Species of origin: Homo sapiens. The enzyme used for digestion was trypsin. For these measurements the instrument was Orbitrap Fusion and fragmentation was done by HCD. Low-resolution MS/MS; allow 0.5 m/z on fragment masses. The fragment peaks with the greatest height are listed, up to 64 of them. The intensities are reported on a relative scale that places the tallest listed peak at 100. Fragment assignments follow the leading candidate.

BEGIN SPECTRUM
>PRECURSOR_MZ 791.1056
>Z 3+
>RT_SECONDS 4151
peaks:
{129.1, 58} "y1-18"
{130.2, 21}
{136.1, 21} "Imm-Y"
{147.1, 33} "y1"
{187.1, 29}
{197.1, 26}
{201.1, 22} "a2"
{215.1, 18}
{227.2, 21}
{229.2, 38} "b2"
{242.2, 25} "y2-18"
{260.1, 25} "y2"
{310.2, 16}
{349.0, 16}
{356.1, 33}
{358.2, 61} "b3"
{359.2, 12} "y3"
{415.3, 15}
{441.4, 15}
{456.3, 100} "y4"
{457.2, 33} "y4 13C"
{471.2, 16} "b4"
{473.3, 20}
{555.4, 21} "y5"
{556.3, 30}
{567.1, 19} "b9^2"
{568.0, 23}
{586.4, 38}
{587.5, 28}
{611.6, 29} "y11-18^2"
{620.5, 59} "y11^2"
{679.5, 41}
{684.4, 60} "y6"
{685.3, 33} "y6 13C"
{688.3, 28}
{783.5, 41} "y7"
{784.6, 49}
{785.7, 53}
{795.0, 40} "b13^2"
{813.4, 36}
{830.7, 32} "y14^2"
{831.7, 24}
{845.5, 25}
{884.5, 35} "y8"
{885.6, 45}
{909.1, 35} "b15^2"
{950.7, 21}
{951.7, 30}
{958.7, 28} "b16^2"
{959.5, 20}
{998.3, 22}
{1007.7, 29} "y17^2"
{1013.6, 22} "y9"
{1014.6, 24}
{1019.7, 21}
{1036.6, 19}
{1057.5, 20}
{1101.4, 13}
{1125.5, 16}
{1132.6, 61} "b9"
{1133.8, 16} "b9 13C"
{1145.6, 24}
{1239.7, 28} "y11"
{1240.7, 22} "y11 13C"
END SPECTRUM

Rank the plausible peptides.
LDELKLKYEPEETVEVPVLK
Posterior probability: 0.99